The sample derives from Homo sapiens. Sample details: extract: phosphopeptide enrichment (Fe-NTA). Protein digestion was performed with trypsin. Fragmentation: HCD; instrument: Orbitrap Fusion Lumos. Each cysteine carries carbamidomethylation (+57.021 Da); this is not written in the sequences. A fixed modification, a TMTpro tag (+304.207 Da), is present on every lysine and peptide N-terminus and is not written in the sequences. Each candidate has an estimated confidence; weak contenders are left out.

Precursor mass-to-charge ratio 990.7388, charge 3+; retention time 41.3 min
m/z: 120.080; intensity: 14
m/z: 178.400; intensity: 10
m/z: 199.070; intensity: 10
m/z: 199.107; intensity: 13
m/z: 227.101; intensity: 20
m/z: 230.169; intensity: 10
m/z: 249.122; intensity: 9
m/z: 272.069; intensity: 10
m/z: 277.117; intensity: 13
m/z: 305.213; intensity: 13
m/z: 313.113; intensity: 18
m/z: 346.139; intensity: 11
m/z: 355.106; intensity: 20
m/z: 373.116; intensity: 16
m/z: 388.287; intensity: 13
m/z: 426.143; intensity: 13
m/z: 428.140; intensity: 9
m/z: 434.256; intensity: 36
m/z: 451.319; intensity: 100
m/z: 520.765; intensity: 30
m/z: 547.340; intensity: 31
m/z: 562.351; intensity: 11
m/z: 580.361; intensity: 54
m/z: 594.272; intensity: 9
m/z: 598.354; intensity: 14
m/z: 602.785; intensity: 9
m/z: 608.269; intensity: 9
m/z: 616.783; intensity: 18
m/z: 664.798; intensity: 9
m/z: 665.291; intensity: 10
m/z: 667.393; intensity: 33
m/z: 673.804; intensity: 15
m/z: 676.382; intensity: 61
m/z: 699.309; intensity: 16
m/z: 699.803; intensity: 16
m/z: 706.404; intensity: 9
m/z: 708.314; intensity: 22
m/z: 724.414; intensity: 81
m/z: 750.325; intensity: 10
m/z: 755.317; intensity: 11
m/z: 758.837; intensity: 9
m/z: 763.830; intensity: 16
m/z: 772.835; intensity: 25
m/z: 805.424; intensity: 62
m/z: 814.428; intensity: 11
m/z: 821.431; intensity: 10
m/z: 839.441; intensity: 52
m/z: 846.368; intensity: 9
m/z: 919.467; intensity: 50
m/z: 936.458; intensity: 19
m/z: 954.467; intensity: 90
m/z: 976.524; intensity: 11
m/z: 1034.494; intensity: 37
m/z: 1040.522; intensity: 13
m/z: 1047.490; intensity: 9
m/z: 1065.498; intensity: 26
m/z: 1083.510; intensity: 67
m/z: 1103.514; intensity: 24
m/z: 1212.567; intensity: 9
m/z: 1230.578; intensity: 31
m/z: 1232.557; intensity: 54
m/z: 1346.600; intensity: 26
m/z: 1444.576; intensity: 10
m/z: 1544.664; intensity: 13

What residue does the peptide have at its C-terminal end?
The residue is lysine (K).

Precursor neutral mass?
2969.195 Da, from (m/z − 1.00728) × 3.

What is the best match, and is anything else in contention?
ELEENDS(ph)ENS(ph)EFEDDGSEK
ID confidence: 99%
Runners-up: none close

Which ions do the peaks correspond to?
y1 = 451.319; y6 = 954.467; y4 = 724.414; y7 = 1083.510; b4 = 805.424; b3 = 676.382; y2 = 580.361; b8-H3PO4 = 1232.557; y5 = 839.441; b5 = 919.467; b6 = 1034.494; b1 = 434.256; y3 = 667.393; b2 = 547.340; y8 = 1230.578; b9-H3PO4 = 1346.600; y7-H2O = 1065.498; b7-H3PO4 = 1103.514; y6-H2O = 936.458; F immonium = 120.080; whole tag = 305.213; internal EF = 277.117; y2-H2O = 562.351; y5-H2O = 821.431; b9 = 1444.576; internal EF-CO = 249.122; y8-H2O = 1212.567; y4-H2O = 706.404

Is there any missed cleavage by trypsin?
No missed cleavages.